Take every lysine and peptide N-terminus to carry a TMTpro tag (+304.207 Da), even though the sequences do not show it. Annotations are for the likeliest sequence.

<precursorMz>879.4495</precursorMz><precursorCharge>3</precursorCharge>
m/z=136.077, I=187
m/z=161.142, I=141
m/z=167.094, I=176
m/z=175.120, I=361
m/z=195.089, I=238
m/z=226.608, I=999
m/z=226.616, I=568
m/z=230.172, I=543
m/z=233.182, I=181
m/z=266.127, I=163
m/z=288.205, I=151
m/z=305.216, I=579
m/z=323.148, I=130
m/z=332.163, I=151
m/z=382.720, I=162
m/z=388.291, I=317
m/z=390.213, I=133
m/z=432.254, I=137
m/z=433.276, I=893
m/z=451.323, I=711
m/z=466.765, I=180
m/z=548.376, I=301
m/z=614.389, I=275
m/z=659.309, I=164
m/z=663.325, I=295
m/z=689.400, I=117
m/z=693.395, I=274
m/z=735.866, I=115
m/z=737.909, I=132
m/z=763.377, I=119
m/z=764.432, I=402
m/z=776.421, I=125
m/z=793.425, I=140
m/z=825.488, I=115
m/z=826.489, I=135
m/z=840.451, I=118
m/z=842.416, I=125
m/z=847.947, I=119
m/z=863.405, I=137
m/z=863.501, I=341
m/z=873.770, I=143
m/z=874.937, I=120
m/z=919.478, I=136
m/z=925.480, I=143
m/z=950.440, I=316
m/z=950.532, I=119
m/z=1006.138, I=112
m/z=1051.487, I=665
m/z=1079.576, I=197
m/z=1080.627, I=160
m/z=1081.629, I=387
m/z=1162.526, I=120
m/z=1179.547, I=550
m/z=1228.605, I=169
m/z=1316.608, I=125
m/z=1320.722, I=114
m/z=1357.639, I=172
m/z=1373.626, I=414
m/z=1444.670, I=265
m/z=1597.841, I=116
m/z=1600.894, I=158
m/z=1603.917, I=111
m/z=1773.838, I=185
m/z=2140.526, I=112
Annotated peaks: 175.120: y1 +R | 390.213: y4 +GTG | 663.325: y6 +SW | 332.163: y6++ | 863.405: y8 +AE | 950.440: y9 +S | 1051.487: y10 +T | 1179.547: y11 +Q | 1316.608: y12 +H | 1373.626: y13 +G | 1444.670: y14 +A | 1773.838: y17 +SEL | 433.276: b1 +Q | 693.395: b3 +PY | 764.432: b4 +A | 863.501: b5 +V | 950.532: b6 +S | 1079.576: b7 +E | 1320.722: b10 +LAG | 793.425: b12++ +HQ | 1162.526: y11-NH3 | 873.770: precursor-NH3+++ | 167.094: internal GH-CO | 195.089: internal GH | 266.127: internal HQ | 323.148: internal GHQ | 136.077: imm Y | 305.216: intact tag
Sequence: QPYAVSELAGHQTSAESWGTGR, very strong, 99%
Modified residues: only the fixed ones
Precursor error: +12.0 ppm
Intensity explained: 50%
Bond coverage: 16 of 21
Protein match: Large ribosomal subunit protein uL4 (Rpl4, Q9D8E6)
Protein positions: 50-71
Residues whose order the peaks leave open: P2-Y3, A15-E16, S17-W18, G19-G21

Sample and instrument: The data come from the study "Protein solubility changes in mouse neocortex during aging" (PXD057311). The sample was prepared from Mus musculus. Sample conditions: run type: fraction series; material: neocortex; fraction: basic pH fraction 64. The proteins underwent trypsin digestion. MS2 spectra: HCD, acquired on Orbitrap Exploris 480.